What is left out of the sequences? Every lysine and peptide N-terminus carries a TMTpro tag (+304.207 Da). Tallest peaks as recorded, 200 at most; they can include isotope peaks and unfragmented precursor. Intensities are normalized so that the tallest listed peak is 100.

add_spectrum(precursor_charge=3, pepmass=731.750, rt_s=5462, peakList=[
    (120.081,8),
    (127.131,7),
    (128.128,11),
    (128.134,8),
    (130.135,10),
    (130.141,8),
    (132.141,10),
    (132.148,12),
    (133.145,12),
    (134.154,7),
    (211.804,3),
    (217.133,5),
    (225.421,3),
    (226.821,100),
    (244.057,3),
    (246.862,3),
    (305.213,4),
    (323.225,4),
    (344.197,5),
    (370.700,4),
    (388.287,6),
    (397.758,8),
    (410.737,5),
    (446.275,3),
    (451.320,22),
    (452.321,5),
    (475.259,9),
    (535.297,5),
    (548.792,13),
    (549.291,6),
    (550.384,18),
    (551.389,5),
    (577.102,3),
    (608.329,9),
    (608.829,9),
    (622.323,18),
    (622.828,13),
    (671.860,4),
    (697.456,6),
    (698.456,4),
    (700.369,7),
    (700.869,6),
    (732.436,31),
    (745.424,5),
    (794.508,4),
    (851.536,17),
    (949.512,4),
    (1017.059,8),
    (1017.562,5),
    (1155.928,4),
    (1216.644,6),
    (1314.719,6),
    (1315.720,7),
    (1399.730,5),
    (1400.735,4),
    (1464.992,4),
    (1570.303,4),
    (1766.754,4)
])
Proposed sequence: RDIMEFFVGPFVK (almost certain)
Share of listed intensity explained: 54% | Measured neutral mass: 2192.228 Da | Residues the ladder does not order: R1-M4
Peak identities: 120.081 -> imm. F, 127.131 -> reporter, 128.128 -> reporter, 128.134 -> reporter, 130.135 -> reporter, 130.141 -> reporter, 132.141 -> reporter, 132.148 -> reporter, 133.145 -> reporter, 134.154 -> reporter, 305.213 -> intact tag, 344.197 -> int. PFV, 397.758 -> y4^2+, 410.737 -> b4^2+, 451.320 -> y1, 452.321 -> y1 isotope, 475.259 -> b5^2+, 548.792 -> b6^2+, 549.291 -> b6^2+ isotope, 550.384 -> y2, 551.389 -> y2 isotope, 622.323 -> b7^2+, 622.828 -> b7^2+ isotope, 671.860 -> b8^2+, 697.456 -> y3, 698.456 -> y3 isotope, 700.369 -> b9^2+, 700.869 -> b9^2+ isotope, 794.508 -> y4, 851.536 -> y5, 949.512 -> b5, 1399.730 -> b9, 1400.735 -> b9 isotope

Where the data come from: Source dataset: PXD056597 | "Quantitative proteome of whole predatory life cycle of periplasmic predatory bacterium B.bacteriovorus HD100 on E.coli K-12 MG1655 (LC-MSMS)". This sample is of Bdellovibrio bacteriovorus HD100 origin. The peptides result from digestion with trypsin. Measured on Orbitrap Fusion Lumos.